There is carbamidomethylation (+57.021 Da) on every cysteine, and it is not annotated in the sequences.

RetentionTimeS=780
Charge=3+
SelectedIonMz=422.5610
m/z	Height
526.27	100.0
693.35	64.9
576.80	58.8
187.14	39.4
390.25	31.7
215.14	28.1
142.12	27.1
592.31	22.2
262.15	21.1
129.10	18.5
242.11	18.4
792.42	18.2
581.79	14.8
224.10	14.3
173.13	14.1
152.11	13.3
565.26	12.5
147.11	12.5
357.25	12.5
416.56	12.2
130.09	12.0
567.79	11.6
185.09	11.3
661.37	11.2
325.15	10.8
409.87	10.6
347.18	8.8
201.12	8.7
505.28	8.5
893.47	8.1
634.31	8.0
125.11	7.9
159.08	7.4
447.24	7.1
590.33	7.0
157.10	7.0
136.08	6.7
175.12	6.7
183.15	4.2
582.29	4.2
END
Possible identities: {"LTGTTVTSDSRK": "confident, 99%"}
Precursor mass error: -0.9 ppm; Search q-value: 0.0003; Protein match: Proteasomal ubiquitin receptor ADRM1 homolog (adrm1-1, Q556N5); Residues: 17-28; Neutral mass: 1264.661 Da
Ion assignments:
129.10	y1-18
130.09	y1-17
147.11	y1
159.08	internal-TG
173.13	internal-TV-28
187.14	a2
201.12	internal-TV
215.14	b2
347.18	y6(2+)
390.25	y3
416.56	p-18(3+)
447.24	y8(2+)
505.28	y4
526.27	y10(2+)
567.79	y11-18(2+)
576.80	y11(2+)
592.31	y5
693.35	y6
792.42	y7
893.47	y8

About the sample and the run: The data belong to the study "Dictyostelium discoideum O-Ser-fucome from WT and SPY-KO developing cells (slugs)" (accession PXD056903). Sample origin: Dictyostelium discoideum. Recorded for this sample: strain: AX3; genotype: wild type; treatment: immunoprecipitation with anti-O-Ser-fucose antibody; extract: anti-FOS immunoprecipitate. Digest: trypsin. MS/MS on Q Exactive Plus, fragmentation by HCD.